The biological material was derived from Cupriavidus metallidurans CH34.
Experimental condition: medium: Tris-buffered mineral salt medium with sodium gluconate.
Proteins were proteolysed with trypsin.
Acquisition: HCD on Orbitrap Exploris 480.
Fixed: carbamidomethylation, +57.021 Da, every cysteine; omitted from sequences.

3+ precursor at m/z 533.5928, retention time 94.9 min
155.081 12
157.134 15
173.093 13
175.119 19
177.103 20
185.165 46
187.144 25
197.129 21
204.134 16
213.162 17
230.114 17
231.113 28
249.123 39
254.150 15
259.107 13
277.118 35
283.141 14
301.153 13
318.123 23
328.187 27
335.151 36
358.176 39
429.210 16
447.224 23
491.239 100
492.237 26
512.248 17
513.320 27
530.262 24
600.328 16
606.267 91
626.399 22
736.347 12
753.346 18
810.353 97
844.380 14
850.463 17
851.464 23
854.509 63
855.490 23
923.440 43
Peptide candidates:
1. EFVATQLGFDGVCR | secure
Monoisotopic mass: 1597.7559 Da; Explained intensity: 57%; Protein: Argininosuccinate lyase (argH, Q1LJQ2); Protein positions: 217-230; Residues whose order the peaks leave open: E1-F2, V3-A4, T5-Q6, G8-F9, G11-V12
Fragment annotation: int AT-H2O 155.081, int AT 173.093, y1 175.119, int TQ 230.114, a2 249.123, b2-H2O 259.107, b2 277.118, int ATQ-H2O 283.141, int ATQ 301.153, y2-NH3 318.123, y2 335.151, b3-H2O 358.176, b4-H2O 429.210, b4 447.224, y4 491.239, b5-H2O 530.262, y5 606.267, y7 810.353, y8 923.440